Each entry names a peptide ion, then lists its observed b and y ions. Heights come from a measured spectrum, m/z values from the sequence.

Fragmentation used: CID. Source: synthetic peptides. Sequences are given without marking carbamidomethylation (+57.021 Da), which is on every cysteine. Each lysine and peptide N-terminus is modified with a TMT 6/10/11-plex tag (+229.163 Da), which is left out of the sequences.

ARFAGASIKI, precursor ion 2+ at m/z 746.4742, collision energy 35
<pre>
301.207 (1.7) b1;
457.308 (8.6) b2;
489.360 (17.2) y2;
596.374 (5.2) y9²⁺;
602.444 (10.3) y3;
604.377 (3.4) b3;
675.414 (3.4) b4;
680.927 (100.0) b9²⁺;
732.435 (3.4) b5;
760.513 (3.4) y5;
803.473 (3.4) b6;
817.534 (6.9) y6;
888.572 (8.6) y7;
890.505 (5.2) b7;
1003.589 (10.3) b8;
1035.640 (20.7) y8
</pre>

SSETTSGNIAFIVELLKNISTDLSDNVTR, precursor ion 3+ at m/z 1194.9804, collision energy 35
<pre>
375.235 (2.5) y3;
402.714 (2.5) y7²⁺;
489.278 (43.0) y4;
533.277 (16.5) b3;
604.305 (5.1) y5;
610.810 (3.8) y11²⁺;
634.325 (6.3) b4;
667.831 (3.8) y12²⁺;
691.337 (7.6) y6;
735.372 (6.3) b5;
804.421 (64.6) y7;
822.404 (17.7) b6;
846.460 (17.7) y13²⁺;
879.426 (11.4) b7;
903.002 (12.7) y14²⁺;
919.448 (10.1) y8;
959.544 (24.0) y15²⁺;
993.469 (17.7) b8;
1020.496 (13.9) y9;
1024.065 (20.3) y16²⁺;
1106.553 (20.3) b9;
1107.528 (40.5) y10;
1125.143 (32.9) b17²⁺;
1130.141 (24.0) y18²⁺;
1177.590 (29.1) b10;
1182.165 (12.7) b18²⁺;
1203.676 (3.8) y19²⁺;
1220.612 (22.8) y11;
1238.707 (40.5) b19²⁺;
1282.223 (11.4) b20²⁺;
1295.736 (3.8) y21²⁺;
1324.658 (11.4) b11;
1332.747 (10.1) b21²⁺;
1334.655 (39.2) y12;
1352.758 (8.9) y22²⁺;
1381.269 (13.9) y23²⁺;
1390.260 (100.0) b22²⁺;
1424.785 (21.5) y24²⁺;
1437.742 (15.2) b12;
1475.308 (5.1) y25²⁺;
1490.318 (11.4) b24²⁺;
1525.832 (17.7) y26²⁺;
1536.811 (20.3) b13;
1547.832 (51.9) b25²⁺;
1590.354 (13.9) y27²⁺;
1604.853 (20.3) b26²⁺;
1633.870 (17.7) y28²⁺;
1654.387 (6.3) b27²⁺;
1665.853 (11.4) b14;
1691.913 (19.0) y13;
1704.911 (40.5) b28²⁺;
1778.937 (10.1) b15;
1804.997 (15.2) y14;
1892.021 (12.7) b16;
1918.081 (6.3) y15
</pre>

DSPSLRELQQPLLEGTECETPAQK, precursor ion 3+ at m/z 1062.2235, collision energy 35
<pre>
345.197 (7.0) b1;
376.276 (11.0) y1;
432.229 (3.0) b2;
443.253 (1.0) b6²⁺;
504.334 (4.0) y2;
507.775 (1.0) b7²⁺;
529.282 (1.0) b3;
564.317 (2.0) b8²⁺;
575.371 (3.0) y3;
616.314 (3.0) b4;
628.346 (6.0) b9²⁺;
646.821 (3.0) y9²⁺;
672.424 (36.0) y4;
675.332 (2.0) y10²⁺;
692.375 (14.0) b10²⁺;
729.398 (5.0) b5;
739.853 (3.0) y11²⁺;
740.901 (12.0) b11²⁺;
773.472 (15.0) y5;
796.395 (3.0) y12²⁺;
797.444 (23.0) b12²⁺;
852.937 (2.0) y13²⁺;
853.986 (21.0) b13²⁺;
885.499 (9.0) b6;
901.464 (8.0) y14²⁺;
902.514 (9.0) y6;
918.507 (35.0) b14²⁺;
947.018 (8.0) b15²⁺;
965.493 (9.0) y15²⁺;
997.541 (38.0) b16²⁺;
1014.542 (6.0) b7;
1029.522 (100.0) y16²⁺;
1086.064 (2.0) y17²⁺;
1127.626 (5.0) b8;
1142.078 (5.0) b18²⁺;
1150.586 (2.0) y18²⁺;
1191.588 (8.0) y8;
1206.599 (17.0) b19²⁺;
1228.636 (3.0) y19²⁺;
1255.684 (9.0) b9;
1257.123 (13.0) b20²⁺;
1285.178 (2.0) y20²⁺;
1292.635 (4.0) y9;
1305.650 (2.0) b21²⁺;
1328.694 (3.0) y21²⁺;
1341.168 (5.0) b22²⁺;
1349.657 (18.0) y10;
1377.221 (5.0) y22²⁺;
1383.743 (13.0) b10;
1405.197 (4.0) b23²⁺;
1420.737 (10.0) y23²⁺;
1478.699 (9.0) y11;
1480.796 (2.0) b11;
1591.783 (3.0) y12;
1593.880 (3.0) b12;
1706.964 (2.0) b13;
1801.920 (4.0) y14;
1836.006 (2.0) b14;
1893.028 (1.0) b15
</pre>

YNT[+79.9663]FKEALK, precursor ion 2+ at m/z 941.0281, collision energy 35
<pre>
376.276 (20.0) y1;
393.234 (7.0) b1;
489.360 (7.0) y2;
507.276 (8.0) b2;
523.852 (1.0) y5²⁺;
560.397 (22.0) y3;
597.387 (10.0) y6²⁺;
688.290 (2.0) b3;
689.440 (22.0) y4;
696.852 (3.0) b7²⁺;
744.915 (3.0) y8²⁺;
753.394 (33.0) b8²⁺;
1046.697 (21.0) y5;
1192.617 (19.0) b5;
1193.766 (100.0) y6;
1321.659 (17.0) b6;
1374.780 (3.0) y7;
1392.697 (7.0) b7;
1488.823 (3.0) y8;
1505.781 (16.0) b8
</pre>

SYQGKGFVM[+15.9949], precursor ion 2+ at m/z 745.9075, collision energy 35
<pre>
317.202 (3.0) b1;
480.266 (4.0) b2;
511.805 (7.0) b5²⁺;
540.316 (3.0) b6²⁺;
608.324 (6.0) b3;
613.850 (39.0) b7²⁺;
663.385 (100.0) b8²⁺;
665.346 (1.0) b4;
826.469 (1.0) y5;
883.491 (5.0) y6;
1011.549 (2.0) y7;
1022.604 (2.0) b5;
1174.613 (3.0) y8;
1226.693 (1.0) b7
</pre>

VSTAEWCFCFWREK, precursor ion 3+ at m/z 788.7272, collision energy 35
<pre>
329.239 (15.0) b1;
331.213 (2.0) y3²⁺;
376.276 (26.0) y1;
416.271 (8.0) b2;
424.253 (2.0) y4²⁺;
497.787 (4.0) y5²⁺;
505.318 (18.0) y2;
517.318 (7.0) b3;
577.803 (4.0) y6²⁺;
588.355 (13.0) b4;
651.337 (8.0) y7²⁺;
661.419 (6.0) y3;
717.398 (37.0) b5;
731.352 (21.0) y8²⁺;
824.392 (71.0) y9²⁺;
847.499 (24.0) y4;
888.913 (18.0) y10²⁺;
903.477 (17.0) b6;
924.432 (19.0) y11²⁺;
930.432 (9.0) b12²⁺;
974.955 (22.0) y12²⁺;
994.567 (17.0) y5;
1018.471 (100.0) y13²⁺;
1063.508 (10.0) b7;
1154.598 (4.0) y6;
1210.576 (4.0) b8;
1301.666 (4.0) y7;
1370.607 (3.0) b9;
1461.697 (4.0) y8;
1517.675 (3.0) b10;
1647.776 (2.0) y9
</pre>

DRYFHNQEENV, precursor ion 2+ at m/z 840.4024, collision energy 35
<pre>
345.197 (9.0) b1;
474.748 (1.0) b5²⁺;
501.298 (3.0) b2;
531.770 (5.0) b6²⁺;
595.799 (18.0) b7²⁺;
618.273 (1.0) y5;
660.320 (33.0) b8²⁺;
664.362 (2.0) b3;
724.841 (50.0) b9²⁺;
732.316 (1.0) y6;
781.863 (100.0) b10²⁺;
811.430 (11.0) b4;
869.375 (7.0) y7;
948.489 (13.0) b5;
1016.443 (2.0) y8;
1062.532 (6.0) b6;
1179.506 (1.0) y9;
1190.590 (3.0) b7;
1319.633 (2.0) b8;
1335.608 (12.0) y10
</pre>

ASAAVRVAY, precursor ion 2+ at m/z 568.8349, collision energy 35
<pre>
182.081 (6.0) y1;
253.118 (7.0) y2;
301.207 (18.0) b1;
388.239 (11.0) b2;
393.245 (100.0) b6²⁺;
442.779 (25.0) b7²⁺;
459.276 (15.0) b3;
478.298 (70.0) b8²⁺;
508.288 (6.0) y4;
530.314 (70.0) b4;
607.356 (6.0) y5;
629.382 (29.0) b5;
678.393 (10.0) y6;
749.430 (15.0) y7;
785.483 (1.0) b6;
836.462 (43.0) y8;
955.589 (1.0) b8
</pre>